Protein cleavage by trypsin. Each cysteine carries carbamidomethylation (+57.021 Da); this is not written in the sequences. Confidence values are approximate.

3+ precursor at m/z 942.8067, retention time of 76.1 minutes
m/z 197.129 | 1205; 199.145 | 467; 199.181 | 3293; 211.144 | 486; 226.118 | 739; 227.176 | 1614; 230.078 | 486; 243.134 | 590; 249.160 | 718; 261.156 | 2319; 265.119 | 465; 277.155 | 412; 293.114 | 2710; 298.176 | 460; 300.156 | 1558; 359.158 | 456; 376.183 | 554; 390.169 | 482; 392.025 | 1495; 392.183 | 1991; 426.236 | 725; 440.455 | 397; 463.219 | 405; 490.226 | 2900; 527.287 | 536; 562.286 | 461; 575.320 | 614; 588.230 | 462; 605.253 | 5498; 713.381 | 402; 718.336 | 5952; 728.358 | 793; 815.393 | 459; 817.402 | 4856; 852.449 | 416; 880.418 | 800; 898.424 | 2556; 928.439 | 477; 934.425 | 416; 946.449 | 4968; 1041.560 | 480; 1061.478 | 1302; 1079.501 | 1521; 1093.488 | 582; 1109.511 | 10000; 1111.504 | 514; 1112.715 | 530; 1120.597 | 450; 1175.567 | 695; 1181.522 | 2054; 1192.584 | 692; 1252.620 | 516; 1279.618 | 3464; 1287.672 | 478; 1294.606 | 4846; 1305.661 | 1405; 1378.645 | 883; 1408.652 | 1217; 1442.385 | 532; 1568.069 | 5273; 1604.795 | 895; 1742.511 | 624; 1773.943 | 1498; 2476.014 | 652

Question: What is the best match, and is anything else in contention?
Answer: LIPLSQTSNSTYIEGIYEVIDNDNK
Match confidence: confident

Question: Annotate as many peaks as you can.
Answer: 199.18 = a2; 211.14 = IP internal; 227.18 = b2; 230.08 = DN internal; 243.13 = IE internal; 249.16 = YI-CO internal; 261.16 = y2; 265.12 = TY internal; 277.16 = YI internal; 293.11 = YE internal; 298.18 = PLS internal; 300.16 = IEG internal; 359.16 = y3-NH3; 376.18 = y3; 392.18 = YEV internal; 426.24 = PLSQ internal; 463.22 = YIEG internal; 490.23 = y4; 588.23 = y5-NH3; 605.25 = y5; 718.34 = y6; 817.40 = y7; 928.44 = y8-H2O; 946.45 = y8; 1041.56 = b10; 1079.50 = y19-NH3^2; 1109.51 = y9; 1279.62 = y11; 1305.66 = b12; 1408.65 = y12

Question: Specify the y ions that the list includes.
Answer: y2, y3, y4, y5, y6, y7, y8, y9, y11 and y12.

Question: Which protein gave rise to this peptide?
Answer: Ras-associating domain-containing protein (A0A3Q0KLT4), residues 104 to 128.

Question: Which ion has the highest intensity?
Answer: Assignment for m/z 1109.511: y9, i.e. the last 9 residues (YEVIDNDNK), charge 1+.